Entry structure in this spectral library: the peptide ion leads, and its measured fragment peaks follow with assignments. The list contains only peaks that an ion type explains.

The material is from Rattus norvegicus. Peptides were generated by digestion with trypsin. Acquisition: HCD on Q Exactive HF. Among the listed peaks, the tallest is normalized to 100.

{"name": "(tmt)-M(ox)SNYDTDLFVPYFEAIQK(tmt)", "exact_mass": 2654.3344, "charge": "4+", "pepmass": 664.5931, "mz_array": [104.0534, 120.0811, 136.0758, 201.1234, 229.1192, 230.1703, 233.1285, 261.1242, 277.1179, 348.1584, 376.2755, 408.1910, 487.3094, 504.3374, 537.2333, 578.2755, 608.2704, 612.8463, 741.3423, 817.5092, 856.3686, 964.5706, 1008.4531, 1072.4467, 1185.5237, 1224.6967, 1431.6620], "intensity_array": [15, 100, 49, 9, 8, 19, 30, 32, 8, 8, 68, 18, 15, 86, 20, 23, 21, 18, 14, 14, 18, 18, 15, 46, 12, 10, 8], "ion": ["imm(M)", "imm(F)", "imm(Y)", "internal DL-CO", "internal DL", "intact tag", "internal PY-CO", "internal PY", "internal FE", "internal FEA", "y1+", "internal PYF", "y2-NH3+", "y2+", "internal PYFE", "b3+", "internal PYFEA", "y8++", "b4+", "y5+", "b5+", "y6+", "b7-CH4SO+", "b7+", "b8+", "y8+", "b10+"]}
ID confidence: confident

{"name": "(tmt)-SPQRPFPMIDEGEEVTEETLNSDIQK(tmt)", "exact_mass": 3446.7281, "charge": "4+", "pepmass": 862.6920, "mz_array": [102.0555, 120.0813, 213.0874, 230.1704, 231.0977, 259.0921, 360.1404, 376.2760, 487.3079, 504.3353, 617.4197, 642.3604, 699.8771, 732.4506, 764.4014, 792.9036, 819.4807, 857.4255, 916.5017, 921.9498, 933.5225, 971.4871, 1013.0082, 1013.4900, 1022.0083, 1046.6085, 1086.5364, 1151.0537, 1192.5713, 1201.5730], "intensity_array": [24, 17, 15, 35, 19, 10, 10, 87, 10, 79, 37, 14, 22, 30, 24, 15, 41, 57, 24, 100, 55, 58, 18, 18, 28, 10, 22, 24, 26, 12], "ion": ["imm(E)", "imm(F)", "internal TE-H2O", "intact tag", "internal TE", "internal EE", "internal TEE", "y1+", "y2-NH3+", "y2+", "y3+", "b9++", "b10++", "y4+", "b11++", "b12++", "y5+", "b13++", "y6-NH3+", "b14++", "y6+", "b15++", "b16-H2O++", "b16-NH3++", "b16++", "y7+", "b17++", "b18++", "b19-H2O++", "b19++"]}
ID confidence: confident

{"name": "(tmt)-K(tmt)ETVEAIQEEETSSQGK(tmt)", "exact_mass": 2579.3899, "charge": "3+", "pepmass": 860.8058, "mz_array": [101.0713, 230.1704, 358.7381, 376.2756, 409.2624, 433.2979, 458.7974, 523.3181, 544.3334, 558.8374, 561.3569, 615.3808, 648.3886, 667.3219, 679.4099, 735.4215, 743.9310, 808.4525, 836.4694, 854.8074, 872.9725, 914.4943, 916.5840, 923.4990, 958.0062, 965.5107, 1001.5272, 1045.6267, 1074.5552, 1076.5410, 1094.5554, 1116.6713, 1205.5784, 1223.5990, 1229.7557, 1334.6324, 1351.6604, 1357.7993], "intensity_array": [7, 28, 6, 25, 6, 72, 10, 43, 8, 100, 33, 76, 53, 6, 73, 72, 58, 58, 61, 27, 60, 16, 7, 28, 10, 38, 8, 13, 7, 6, 32, 23, 8, 32, 28, 10, 22, 6], "ion": ["imm(Q)", "intact tag", "b2++", "y1+", "b3++", "y2+", "b4++", "b5++", "y3-NH3+", "b6++", "y3+", "b7++", "y4+", "y10-H2O++", "b8++", "y5+", "b9++", "b10++", "y6+", "precursor-H2O+++", "b11++", "b12-H2O++", "b4+", "b12++", "b13-H2O++", "y7+", "b14-H2O++", "b5+", "b15++", "y8-H2O+", "y8+", "b6+", "y9-H2O+", "y9+", "b7+", "y10-NH3+", "y10+", "b8+"]}
ID confidence: confident